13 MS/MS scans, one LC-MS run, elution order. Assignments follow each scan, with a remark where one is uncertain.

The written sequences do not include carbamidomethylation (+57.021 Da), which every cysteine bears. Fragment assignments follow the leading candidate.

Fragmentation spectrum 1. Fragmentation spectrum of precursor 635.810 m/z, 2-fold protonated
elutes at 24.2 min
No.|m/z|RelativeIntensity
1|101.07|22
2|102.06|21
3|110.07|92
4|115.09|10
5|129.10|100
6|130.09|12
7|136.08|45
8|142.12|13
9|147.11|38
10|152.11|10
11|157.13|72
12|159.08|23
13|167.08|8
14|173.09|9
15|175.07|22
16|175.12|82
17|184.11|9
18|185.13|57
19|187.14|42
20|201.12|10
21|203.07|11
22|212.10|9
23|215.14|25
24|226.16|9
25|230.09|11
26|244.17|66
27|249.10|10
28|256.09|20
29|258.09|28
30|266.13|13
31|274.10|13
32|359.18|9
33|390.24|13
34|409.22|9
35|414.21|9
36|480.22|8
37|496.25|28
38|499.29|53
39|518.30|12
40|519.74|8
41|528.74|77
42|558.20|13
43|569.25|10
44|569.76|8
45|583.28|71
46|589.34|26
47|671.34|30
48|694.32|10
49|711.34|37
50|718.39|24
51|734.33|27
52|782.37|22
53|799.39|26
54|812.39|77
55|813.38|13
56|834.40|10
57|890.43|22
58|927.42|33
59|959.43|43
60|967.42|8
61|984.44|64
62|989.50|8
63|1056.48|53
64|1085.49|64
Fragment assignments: 175.12 -> y1 | 409.22 -> y3 | 496.25 -> y4 | 583.28 -> y5 | 711.34 -> y6 | 812.39 -> y7 | 927.42 -> y8 | 984.44 -> y9 | 1085.49 -> y10 | 185.13 -> b2 | 694.32 -> y6-NH3 | 967.42 -> y9-NH3 | 569.76 -> y11-H2O(2+) | 157.13 -> a2 | 256.09 -> internal TGD-H2O | 274.10 -> internal TGD | 101.07 -> immonium Q | 136.08 -> immonium Y
Putative peptide: LATGDTQSSYAR with an M+1 precursor (0.99)
PTMs: none | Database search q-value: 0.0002 | Source protein: DMAP1-binding domain-containing protein (DPMN_172146, A0A9D4E2E3) | Protein's organism: Dreissena polymorpha

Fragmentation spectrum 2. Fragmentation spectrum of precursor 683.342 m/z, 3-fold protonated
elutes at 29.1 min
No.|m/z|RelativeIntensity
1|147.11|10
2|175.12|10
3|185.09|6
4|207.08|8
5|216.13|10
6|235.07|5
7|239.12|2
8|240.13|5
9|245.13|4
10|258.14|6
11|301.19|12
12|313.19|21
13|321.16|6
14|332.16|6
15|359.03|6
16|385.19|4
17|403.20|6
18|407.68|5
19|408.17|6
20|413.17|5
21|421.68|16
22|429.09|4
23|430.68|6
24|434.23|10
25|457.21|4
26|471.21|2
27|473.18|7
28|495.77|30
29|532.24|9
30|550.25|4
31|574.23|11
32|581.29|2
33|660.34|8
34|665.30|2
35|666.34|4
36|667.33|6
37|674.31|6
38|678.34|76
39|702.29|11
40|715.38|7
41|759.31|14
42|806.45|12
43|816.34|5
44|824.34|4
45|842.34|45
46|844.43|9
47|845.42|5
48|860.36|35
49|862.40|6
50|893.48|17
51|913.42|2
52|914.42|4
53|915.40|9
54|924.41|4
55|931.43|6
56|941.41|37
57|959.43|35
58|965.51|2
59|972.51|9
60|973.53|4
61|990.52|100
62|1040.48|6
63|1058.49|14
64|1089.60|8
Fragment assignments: 147.11 -> y1 | 434.23 -> y4 | 581.29 -> y5 | 678.34 -> y6 | 806.45 -> y7 | 893.48 -> y8 | 990.52 -> y9 | 495.77 -> y9(2+) | 1089.60 -> y10 | 235.07 -> b2 | 473.18 -> b4 | 574.23 -> b5 | 702.29 -> b6 | 759.31 -> b7 | 860.36 -> b8 | 430.68 -> b8(2+) | 959.43 -> b9 | 1058.49 -> b10 | 258.14 -> y2-H2O | 660.34 -> y6-H2O | 972.51 -> y9-H2O | 842.34 -> b8-H2O | 421.68 -> b8-H2O(2+) | 941.41 -> b9-H2O | 471.21 -> b9-H2O(2+) | 1040.48 -> b10-H2O | 207.08 -> a2 | 931.43 -> a9 | 185.09 -> internal PS | 216.13 -> internal SK | 239.12 -> internal TH | 245.13 -> internal PF | 313.19 -> internal PSK | 332.16 -> internal PFS | 403.20 -> internal PFSA | 532.24 -> internal PFSAE
Putative peptide: M(+31.99)ATHTQGTVVPSKPFSAEK (0.85)
PTMs: dioxidation on M1 | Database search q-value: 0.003

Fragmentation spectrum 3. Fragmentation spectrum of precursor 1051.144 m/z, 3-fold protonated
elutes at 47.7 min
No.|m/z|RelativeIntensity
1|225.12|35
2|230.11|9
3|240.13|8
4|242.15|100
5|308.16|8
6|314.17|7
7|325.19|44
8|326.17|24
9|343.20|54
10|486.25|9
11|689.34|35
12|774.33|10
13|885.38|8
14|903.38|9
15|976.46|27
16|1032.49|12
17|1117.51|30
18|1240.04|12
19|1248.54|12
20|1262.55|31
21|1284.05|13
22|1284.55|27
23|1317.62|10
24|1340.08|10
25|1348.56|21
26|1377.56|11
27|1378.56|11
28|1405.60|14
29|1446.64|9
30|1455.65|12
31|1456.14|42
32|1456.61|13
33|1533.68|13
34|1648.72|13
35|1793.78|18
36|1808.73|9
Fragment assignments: 689.34 -> y6 | 976.46 -> y9 | 1262.55 -> y12 | 1377.56 -> y13 | 1793.78 -> y17 | 1248.54 -> y23(2+) | 1284.05 -> y24(2+) | 1348.56 -> y25(2+) | 1455.65 -> y27(2+) | 242.15 -> b2 | 343.20 -> b3 | 1240.04 -> y23-NH3(2+) | 1340.08 -> y25-NH3(2+) | 1446.64 -> y27-H2O(2+) | 225.12 -> b2-NH3 | 325.19 -> b3-H2O | 326.17 -> b3-NH3 | 230.11 -> internal QT | 314.17 -> internal LEA | 1284.55 -> y24(2+)+i | 1378.56 -> y13+i
Putative peptide: LQTLEASTEN(+0.98)RNSTIDDGNDSAEKVEENA (0.35); alternatively LQTLEASTENRN(+0.98)STIDDGNDSAEKVEENA (0.35); alternatively LQTLEASTENRNSTIDDGN(+0.98)DSAEKVEENA (0.05)

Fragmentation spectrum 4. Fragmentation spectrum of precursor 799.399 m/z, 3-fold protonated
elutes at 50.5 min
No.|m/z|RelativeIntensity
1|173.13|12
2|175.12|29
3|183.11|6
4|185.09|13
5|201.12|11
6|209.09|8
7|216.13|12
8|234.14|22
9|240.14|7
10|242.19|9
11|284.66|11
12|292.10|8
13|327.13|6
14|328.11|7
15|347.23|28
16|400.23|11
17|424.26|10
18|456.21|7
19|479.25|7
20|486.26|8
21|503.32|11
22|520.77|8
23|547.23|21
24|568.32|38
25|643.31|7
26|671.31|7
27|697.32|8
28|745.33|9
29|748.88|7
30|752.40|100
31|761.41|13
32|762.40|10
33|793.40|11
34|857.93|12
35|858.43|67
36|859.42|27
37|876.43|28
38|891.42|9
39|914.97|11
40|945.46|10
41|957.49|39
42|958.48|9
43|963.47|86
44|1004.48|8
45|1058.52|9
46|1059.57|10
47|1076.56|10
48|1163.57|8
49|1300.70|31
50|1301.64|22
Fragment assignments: 234.14 -> y2 | 347.23 -> y3 | 503.32 -> y5 | 761.41 -> y8 | 876.43 -> y9 | 963.47 -> y10 | 1076.56 -> y11 | 1163.57 -> y12 | 216.13 -> b2 | 547.23 -> b5 | 745.33 -> b7 | 858.43 -> b8 | 957.49 -> b9 | 479.25 -> b9(2+) | 1058.52 -> b10 | 859.42 -> y9-NH3 | 945.46 -> y10-H2O | 520.77 -> b10-H2O(2+) | 1301.64 -> b13-H2O | 793.40 -> precursor-NH3(3+) | 173.13 -> internal VT-CO | 183.11 -> internal VT-H2O | 201.12 -> internal VT
Putative peptide: SKESDPTLVTSSSLSN(+0.98)GSNGVLSK with an M+1 precursor (0.65); alternatively SKESDPTLVTSSSLSNGSN(+0.98)GVLSK with an M+1 precursor (0.25)
Source protein: DH domain-containing protein (DPMN_124233, A0A9D4JS03) | Protein's organism: Dreissena polymorpha

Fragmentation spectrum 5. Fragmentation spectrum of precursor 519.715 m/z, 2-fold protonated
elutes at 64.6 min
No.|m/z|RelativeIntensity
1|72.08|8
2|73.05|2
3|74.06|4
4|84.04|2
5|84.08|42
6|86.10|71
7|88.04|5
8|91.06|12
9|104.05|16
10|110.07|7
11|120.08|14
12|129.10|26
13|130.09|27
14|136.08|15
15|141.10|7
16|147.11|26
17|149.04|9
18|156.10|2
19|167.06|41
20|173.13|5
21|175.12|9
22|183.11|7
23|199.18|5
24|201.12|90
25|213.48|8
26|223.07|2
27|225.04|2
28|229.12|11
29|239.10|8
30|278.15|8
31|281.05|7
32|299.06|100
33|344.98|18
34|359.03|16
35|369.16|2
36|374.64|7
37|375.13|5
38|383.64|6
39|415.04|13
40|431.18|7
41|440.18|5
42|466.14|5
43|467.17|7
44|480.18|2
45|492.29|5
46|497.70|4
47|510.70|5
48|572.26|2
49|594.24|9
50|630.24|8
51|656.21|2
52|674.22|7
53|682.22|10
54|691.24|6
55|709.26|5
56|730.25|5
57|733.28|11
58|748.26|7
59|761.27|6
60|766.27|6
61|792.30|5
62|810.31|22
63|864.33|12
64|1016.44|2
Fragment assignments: 147.11 -> y1 | 278.15 -> y2 | 572.26 -> y4 | 709.26 -> y5 | 810.31 -> y6 | 229.12 -> b2 | 467.17 -> b4 | 630.24 -> b5 | 761.27 -> b6 | 129.10 -> y1-H2O | 130.09 -> y1-NH3 | 792.30 -> y6-H2O | 88.04 -> a1 | 201.12 -> a2 | 733.28 -> a6 | 74.06 -> immonium T | 84.08 -> immonium K-NH3 | 86.10 -> immonium L/I | 104.05 -> immonium M | 136.08 -> immonium Y
Putative peptide: DLTDYMMK + a sodium ion in place of a proton (+21.982 Da) (site open) (0.90)

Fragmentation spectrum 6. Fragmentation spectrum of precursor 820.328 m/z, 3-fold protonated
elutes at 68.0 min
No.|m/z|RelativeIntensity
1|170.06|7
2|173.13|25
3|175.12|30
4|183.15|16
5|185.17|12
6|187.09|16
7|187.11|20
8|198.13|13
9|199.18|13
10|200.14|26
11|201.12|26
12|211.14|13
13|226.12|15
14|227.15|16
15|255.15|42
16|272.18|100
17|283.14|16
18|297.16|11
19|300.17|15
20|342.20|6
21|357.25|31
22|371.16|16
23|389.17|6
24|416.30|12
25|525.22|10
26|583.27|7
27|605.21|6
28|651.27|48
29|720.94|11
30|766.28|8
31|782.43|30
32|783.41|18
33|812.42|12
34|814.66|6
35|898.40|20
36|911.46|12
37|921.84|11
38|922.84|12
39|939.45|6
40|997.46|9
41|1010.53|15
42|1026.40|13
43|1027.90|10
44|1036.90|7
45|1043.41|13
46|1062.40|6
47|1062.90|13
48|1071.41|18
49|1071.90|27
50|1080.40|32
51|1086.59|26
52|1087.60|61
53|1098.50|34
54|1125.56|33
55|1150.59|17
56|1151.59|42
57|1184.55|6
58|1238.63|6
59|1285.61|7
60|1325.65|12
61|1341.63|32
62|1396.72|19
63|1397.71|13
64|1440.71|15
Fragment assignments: 175.12 -> y1 | 651.27 -> y6 | 1043.41 -> y9 | 1036.90 -> y18(2+) | 1080.40 -> y19(2+) | 300.17 -> b2 | 766.28 -> b6 | 1026.40 -> y9-NH3 | 1027.90 -> y18-H2O(2+) | 1071.41 -> y19-H2O(2+) | 1071.90 -> y19-NH3(2+) | 272.18 -> a2 | 814.66 -> precursor-NH3(3+)
Putative peptide: WISPDEAAEHLENYDGCMAGR with a calcium ion in place of two protons (+37.947 Da); the site is not settled (0.40)

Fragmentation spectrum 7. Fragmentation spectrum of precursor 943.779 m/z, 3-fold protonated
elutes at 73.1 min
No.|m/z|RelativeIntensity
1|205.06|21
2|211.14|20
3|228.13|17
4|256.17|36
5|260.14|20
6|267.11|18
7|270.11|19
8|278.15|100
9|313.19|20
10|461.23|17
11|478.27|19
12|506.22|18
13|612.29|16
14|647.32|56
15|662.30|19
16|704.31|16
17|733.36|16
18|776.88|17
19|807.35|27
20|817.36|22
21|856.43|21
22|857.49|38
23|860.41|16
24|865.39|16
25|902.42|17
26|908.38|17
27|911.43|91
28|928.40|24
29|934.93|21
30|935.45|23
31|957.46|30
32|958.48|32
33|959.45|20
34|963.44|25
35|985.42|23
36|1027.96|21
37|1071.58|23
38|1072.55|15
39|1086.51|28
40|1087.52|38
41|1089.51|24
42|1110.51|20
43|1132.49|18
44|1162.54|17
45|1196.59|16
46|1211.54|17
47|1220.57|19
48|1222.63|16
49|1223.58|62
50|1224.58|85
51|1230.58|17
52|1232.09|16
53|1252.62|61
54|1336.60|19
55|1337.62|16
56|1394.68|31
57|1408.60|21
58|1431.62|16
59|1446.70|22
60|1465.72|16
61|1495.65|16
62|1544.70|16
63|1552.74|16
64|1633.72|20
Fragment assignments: nothing assigned
Putative peptide: unidentified

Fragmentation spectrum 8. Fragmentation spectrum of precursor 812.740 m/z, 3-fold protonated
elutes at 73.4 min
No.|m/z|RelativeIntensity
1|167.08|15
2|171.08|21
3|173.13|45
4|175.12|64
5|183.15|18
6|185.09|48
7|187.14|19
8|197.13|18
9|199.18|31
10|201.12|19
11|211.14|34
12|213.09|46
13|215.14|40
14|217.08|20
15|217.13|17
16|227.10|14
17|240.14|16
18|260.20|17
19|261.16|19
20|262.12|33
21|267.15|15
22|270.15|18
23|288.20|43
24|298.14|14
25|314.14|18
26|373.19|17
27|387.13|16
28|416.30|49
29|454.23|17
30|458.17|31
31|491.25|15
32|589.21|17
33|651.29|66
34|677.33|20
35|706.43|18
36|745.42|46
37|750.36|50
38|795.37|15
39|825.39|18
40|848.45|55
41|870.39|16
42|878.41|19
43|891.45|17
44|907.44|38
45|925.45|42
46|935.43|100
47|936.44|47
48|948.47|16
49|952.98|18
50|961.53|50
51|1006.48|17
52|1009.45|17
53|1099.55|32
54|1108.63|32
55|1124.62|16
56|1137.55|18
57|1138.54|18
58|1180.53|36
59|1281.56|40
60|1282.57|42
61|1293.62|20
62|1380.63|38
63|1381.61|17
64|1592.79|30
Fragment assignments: 175.12 -> y1 | 491.25 -> y5 | 651.29 -> y6 | 750.36 -> y7 | 878.41 -> y8 | 935.43 -> y9 | 1180.53 -> y11 | 848.45 -> b8 | 961.53 -> b9 | 1108.63 -> b10 | 373.19 -> y4-NH3
Putative peptide: VVELAHQALFFNMGQVCTAGSR with an M+1 precursor (0.90)
PTMs: only the fixed ones | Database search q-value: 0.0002 | Source protein: Omega-crystallin (DPMN_143512, A0A9D4GGH5) | Protein's organism: Dreissena polymorpha

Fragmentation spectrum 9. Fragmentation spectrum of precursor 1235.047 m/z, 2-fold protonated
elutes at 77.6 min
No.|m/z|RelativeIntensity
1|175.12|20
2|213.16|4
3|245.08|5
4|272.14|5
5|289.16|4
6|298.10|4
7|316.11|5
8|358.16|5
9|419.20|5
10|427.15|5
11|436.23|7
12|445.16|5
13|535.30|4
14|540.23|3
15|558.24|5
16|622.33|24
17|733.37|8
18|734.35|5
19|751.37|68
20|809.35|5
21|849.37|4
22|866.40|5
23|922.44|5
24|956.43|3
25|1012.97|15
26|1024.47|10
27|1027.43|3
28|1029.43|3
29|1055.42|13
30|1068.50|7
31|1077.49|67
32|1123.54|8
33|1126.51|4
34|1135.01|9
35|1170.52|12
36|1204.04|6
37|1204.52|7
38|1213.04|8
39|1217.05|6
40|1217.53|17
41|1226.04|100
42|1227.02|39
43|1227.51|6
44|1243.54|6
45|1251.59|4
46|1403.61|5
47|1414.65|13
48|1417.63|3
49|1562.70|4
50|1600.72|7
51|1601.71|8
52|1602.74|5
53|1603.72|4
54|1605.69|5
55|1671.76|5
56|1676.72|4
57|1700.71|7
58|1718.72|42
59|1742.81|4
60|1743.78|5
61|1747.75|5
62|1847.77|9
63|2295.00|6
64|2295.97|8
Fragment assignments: nothing assigned
Putative peptide: unidentified

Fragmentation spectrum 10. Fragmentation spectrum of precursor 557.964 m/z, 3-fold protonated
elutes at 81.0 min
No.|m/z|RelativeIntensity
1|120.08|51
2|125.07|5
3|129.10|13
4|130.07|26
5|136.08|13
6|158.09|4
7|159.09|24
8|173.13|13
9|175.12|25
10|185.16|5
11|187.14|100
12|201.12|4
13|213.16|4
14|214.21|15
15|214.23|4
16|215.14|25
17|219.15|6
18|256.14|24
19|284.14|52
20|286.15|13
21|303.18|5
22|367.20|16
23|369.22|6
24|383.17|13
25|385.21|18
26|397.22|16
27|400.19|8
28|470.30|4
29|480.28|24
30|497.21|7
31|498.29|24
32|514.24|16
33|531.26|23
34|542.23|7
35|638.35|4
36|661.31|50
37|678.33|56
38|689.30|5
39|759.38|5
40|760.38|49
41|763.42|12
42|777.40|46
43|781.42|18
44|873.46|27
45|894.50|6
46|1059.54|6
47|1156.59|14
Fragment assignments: nothing assigned
Putative peptide: no peptide assigned

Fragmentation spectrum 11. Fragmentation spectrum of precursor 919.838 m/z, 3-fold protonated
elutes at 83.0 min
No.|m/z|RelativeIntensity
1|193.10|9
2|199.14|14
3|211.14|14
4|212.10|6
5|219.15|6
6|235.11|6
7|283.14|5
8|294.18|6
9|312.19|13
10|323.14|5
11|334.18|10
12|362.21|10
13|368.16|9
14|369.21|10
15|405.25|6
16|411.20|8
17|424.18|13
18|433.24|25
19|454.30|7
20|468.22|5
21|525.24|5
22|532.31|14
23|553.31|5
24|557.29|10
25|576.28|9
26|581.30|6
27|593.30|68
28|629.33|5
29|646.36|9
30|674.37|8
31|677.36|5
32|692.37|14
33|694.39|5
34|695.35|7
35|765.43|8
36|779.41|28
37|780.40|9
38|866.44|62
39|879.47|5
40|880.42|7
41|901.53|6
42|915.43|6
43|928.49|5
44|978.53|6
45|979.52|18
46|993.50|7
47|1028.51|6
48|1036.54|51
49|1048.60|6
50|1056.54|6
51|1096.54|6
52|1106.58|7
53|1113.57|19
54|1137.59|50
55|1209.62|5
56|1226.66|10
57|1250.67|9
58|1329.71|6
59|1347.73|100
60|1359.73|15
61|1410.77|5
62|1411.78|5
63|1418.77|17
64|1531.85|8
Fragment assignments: 593.30 -> y5 | 692.37 -> y6 | 779.41 -> y7 | 866.44 -> y8 | 979.52 -> y9 | 1036.54 -> y10 | 1137.59 -> y11 | 1250.67 -> y12 | 1347.73 -> y13 | 674.37 -> y13(2+) | 1418.77 -> y14 | 1531.85 -> y15 | 1329.71 -> y26(2+) | 199.14 -> b2 | 362.21 -> b3 | 433.24 -> b4 | 532.31 -> b5 | 646.36 -> b6 | 928.49 -> b9 | 1113.57 -> b11 | 1226.66 -> b12 | 1410.77 -> b14 | 576.28 -> y5-NH3 | 629.33 -> b6-NH3 | 1096.54 -> b11-NH3 | 1209.62 -> b12-NH3 | 405.25 -> a4 | 211.14 -> internal PI | 212.10 -> internal NP | 235.11 -> internal YA | 283.14 -> internal PNA | 294.18 -> internal PIT-H2O | 312.19 -> internal PIT | 334.18 -> internal VYA | 369.21 -> internal PITG | 411.20 -> internal PNAQ | 468.22 -> internal PNAQG | 581.30 -> internal PNAQGL | 1411.78 -> b14+i
Putative peptide: VVYAVNPNAQGLLAPITGISSVPSFSR (0.75)

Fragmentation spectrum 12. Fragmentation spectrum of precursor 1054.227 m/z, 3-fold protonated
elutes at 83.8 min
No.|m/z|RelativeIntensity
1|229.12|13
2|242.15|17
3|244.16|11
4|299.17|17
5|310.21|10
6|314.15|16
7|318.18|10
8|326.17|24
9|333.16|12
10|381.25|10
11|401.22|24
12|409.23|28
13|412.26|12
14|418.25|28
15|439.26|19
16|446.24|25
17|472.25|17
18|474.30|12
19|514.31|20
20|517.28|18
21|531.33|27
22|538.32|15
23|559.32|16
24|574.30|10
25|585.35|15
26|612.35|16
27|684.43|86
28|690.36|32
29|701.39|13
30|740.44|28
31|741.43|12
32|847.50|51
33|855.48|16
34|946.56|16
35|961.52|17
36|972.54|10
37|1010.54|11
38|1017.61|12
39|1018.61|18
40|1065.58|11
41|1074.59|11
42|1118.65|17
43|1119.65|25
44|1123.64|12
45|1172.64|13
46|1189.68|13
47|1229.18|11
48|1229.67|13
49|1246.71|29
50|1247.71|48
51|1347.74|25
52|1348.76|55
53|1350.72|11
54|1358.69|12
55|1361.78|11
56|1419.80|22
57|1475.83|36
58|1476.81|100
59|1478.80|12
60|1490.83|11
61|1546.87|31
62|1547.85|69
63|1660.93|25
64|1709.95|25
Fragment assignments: 740.44 -> y7 | 1361.78 -> y12 | 1490.83 -> y13 | 972.54 -> y17(2+) | 1065.58 -> y19(2+) | 1172.64 -> y21(2+) | 1229.18 -> y22(2+) | 574.30 -> b5 | 314.15 -> b3-H2O
Putative peptide: LSMLEELDVADNLLIEHDKLQPIAGLNR with an M+1 precursor (0.80)

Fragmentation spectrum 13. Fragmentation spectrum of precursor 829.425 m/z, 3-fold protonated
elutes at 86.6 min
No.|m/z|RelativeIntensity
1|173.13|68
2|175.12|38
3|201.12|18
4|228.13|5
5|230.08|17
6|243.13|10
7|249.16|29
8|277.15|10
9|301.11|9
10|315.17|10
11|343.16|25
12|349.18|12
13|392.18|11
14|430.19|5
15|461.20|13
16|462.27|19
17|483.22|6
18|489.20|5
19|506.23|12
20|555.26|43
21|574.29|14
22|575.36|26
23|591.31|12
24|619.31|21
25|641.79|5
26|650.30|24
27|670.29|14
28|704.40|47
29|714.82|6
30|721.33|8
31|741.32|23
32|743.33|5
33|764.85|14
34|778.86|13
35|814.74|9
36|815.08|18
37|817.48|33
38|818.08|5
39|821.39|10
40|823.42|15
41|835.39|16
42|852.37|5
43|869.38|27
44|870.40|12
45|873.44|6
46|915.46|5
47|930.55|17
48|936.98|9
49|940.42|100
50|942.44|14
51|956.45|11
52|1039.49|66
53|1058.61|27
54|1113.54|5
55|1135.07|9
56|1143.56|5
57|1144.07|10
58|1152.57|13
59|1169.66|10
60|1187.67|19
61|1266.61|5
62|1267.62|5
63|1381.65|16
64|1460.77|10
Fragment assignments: 175.12 -> y1 | 349.18 -> y3 | 462.27 -> y4 | 575.36 -> y5 | 704.40 -> y6 | 817.48 -> y7 | 930.55 -> y8 | 1058.61 -> y10 | 1187.67 -> y11 | 936.98 -> y17(2+) | 1143.56 -> y21(2+) | 201.12 -> b2 | 315.17 -> b3 | 430.19 -> b4 | 650.30 -> b12(2+) | 714.82 -> b13(2+) | 743.33 -> b14(2+) | 778.86 -> b15(2+) | 835.39 -> b16(2+) | 956.45 -> b18(2+) | 1169.66 -> y11-H2O | 1135.07 -> y21-NH3(2+) | 483.22 -> b5-H2O | 641.79 -> b12-NH3(2+) | 173.13 -> a2 | 823.42 -> precursor-H2O(3+) | 228.13 -> internal IN | 230.08 -> internal ND | 243.13 -> internal IE | 301.11 -> internal NDA | 343.16 -> internal IND | 1144.07 -> y21(2+)+i
Putative peptide: SINDAIKFVGTDEGALIEILSSR plus a potassium ion in place of a proton (+37.956 Da), site not determined (0.90)

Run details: The material is from Dreissena polymorpha. Proteins run briefly into SDS-PAGE, excised as a single band, trypsin digested; peptides analysed by LC-MS/MS on a Q Exactive HF. Cleavage enzyme: trypsin.